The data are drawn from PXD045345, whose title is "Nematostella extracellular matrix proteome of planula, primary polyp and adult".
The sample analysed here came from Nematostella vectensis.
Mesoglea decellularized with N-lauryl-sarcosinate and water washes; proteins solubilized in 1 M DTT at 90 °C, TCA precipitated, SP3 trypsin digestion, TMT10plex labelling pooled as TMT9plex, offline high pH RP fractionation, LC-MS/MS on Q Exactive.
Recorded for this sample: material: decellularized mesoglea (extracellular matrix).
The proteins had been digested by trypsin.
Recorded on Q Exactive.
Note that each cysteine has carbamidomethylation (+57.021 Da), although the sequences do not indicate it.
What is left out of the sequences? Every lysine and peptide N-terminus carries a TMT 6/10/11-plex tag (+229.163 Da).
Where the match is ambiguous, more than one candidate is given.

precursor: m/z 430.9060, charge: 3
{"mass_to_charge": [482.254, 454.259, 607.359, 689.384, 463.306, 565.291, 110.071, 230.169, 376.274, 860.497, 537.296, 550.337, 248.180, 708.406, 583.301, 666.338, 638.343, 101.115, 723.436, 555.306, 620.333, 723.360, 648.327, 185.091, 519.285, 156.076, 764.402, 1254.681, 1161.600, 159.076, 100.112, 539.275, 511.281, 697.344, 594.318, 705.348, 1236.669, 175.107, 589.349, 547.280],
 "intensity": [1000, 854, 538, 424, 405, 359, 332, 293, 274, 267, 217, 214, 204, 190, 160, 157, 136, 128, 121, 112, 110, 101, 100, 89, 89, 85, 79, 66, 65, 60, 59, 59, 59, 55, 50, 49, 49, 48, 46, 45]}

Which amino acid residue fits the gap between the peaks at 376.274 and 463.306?
Observed 87.032, residue mass 87.032, matched to serine (S).

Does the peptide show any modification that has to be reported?
No, nothing to report.

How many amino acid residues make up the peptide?
The peptide is 8 residues long.

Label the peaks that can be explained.
110.071: H immonium
159.076: TG internal
230.169: intact tag
376.274: y1
454.259: a2
463.306: y2
482.254: b2
550.337: y3
555.306: a3
565.291: b3-H2O
583.301: b3
589.349: y4-H2O
607.359: y4
666.338: b4-H2O
708.406: y5
723.360: b5-H2O

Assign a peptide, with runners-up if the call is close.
{"DHTTGSSK": 0.99}

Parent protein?
MAM and LDL-receptor class A domain-containing protein (NEMVEDRAFT_v1g239043, A7RL31), residues 1348 to 1355.

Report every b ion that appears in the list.
b2 and b3.